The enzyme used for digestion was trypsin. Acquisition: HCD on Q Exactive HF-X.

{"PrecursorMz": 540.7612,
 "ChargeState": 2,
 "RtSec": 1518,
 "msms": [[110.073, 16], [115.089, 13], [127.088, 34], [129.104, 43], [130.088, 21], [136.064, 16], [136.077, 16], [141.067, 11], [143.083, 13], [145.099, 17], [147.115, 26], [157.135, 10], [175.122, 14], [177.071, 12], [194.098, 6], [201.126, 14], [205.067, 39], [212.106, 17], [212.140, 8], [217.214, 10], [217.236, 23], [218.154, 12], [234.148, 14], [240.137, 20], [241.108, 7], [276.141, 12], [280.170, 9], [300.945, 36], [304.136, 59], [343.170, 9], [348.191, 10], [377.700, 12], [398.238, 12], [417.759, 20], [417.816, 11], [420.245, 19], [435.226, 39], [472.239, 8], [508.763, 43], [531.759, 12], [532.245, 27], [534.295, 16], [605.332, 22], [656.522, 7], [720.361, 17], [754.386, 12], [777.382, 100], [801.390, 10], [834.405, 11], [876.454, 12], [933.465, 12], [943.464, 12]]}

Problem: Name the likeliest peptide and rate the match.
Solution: M(ox)GVGDAVSNSK
How sure: secure
Alternatives: nothing close

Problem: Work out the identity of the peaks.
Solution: 147.115 = y1, 234.148 = y2, 348.191 = y3, 435.226 = y4, 534.295 = y5, 605.332 = y6, 720.361 = y7, 777.382 = y8, 876.454 = y9, 205.067 = b2, 304.136 = b3, 129.104 = y1-H2O, 130.088 = y1-NH3, 141.067 = b2-CH4SO, 240.137 = b3-CH4SO, 177.071 = a2, 276.141 = a3, 508.763 = parent-CH4SO++, 531.759 = parent-H2O++, 532.245 = parent-NH3++

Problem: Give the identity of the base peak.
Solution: The ion y8 accounts for m/z 777.382: the last 8 residues (GDAVSNSK), charge 1+.

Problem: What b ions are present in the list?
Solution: b2 and b3.